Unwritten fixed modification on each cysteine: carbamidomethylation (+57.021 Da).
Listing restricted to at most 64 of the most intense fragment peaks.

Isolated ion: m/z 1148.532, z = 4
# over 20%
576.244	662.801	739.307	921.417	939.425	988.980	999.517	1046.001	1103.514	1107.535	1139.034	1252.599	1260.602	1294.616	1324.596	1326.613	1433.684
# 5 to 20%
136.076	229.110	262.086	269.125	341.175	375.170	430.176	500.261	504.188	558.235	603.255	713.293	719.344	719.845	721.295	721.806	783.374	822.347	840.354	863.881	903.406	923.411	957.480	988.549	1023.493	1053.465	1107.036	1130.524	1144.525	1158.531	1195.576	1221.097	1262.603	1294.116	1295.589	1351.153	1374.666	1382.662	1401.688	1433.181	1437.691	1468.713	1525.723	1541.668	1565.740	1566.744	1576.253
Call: MGGTTQYTVNNQM(+15.99)VNATLM(+15.99)NIADNPTNVQLPGM(+15.99)YNKEENAR
Match probability: 0.99
Formula: C189H304N56O69S4 | Backbone bonds with an ion: 19 of 40 | Protein match: Ribulose bisphosphate carboxylase/oxygenase activase, chloroplastic (RCA, P10896) | Residues: 237-277 | Protein's organism: Arabidopsis thaliana | Stretches of unproven order: M1-Q6, N11-V14, L18-M19, P25-V28, P31-M33, Y34-R41
Matched peaks: 1023.493 -> y8+, 1324.596 -> y11+, 662.801 -> y11++, 1437.691 -> y12+, 719.344 -> y12++, 1565.740 -> y13+, 783.374 -> y13++, 988.980 -> y17++, 1046.001 -> y18++, 1103.514 -> y19++, 1139.034 -> y20++, 1195.576 -> y21++, 1252.599 -> y22++, 1382.662 -> y24++, 1433.181 -> y25++, 1468.713 -> y26++, 1525.723 -> y27++, 576.244 -> b6+, 739.307 -> b7+, 840.354 -> b8+, 939.425 -> b9+, 1053.465 -> b10+, 1541.668 -> b14+, 1260.602 -> y11-CH4SO+, 1107.036 -> y20-CH4SO++, 1130.524 -> y20-NH3++, 1566.744 -> y28-NH3++, 430.176 -> b5-H2O+, 558.235 -> b6-H2O+, 721.295 -> b7-H2O+, 822.347 -> b8-H2O+, 921.417 -> b9-H2O+, 262.086 -> internal M(+15.99)N, 375.170 -> internal QM(+15.99)V, 504.188 -> internal NNQM(+15.99), 136.076 -> Imm-Y, 719.845 -> y12++ isotope, 1107.535 -> y20-CH4SO++ isotope, 1433.684 -> y25++ isotope

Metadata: Organism: Arabidopsis thaliana. The measurements were made on Orbitrap Fusion Lumos.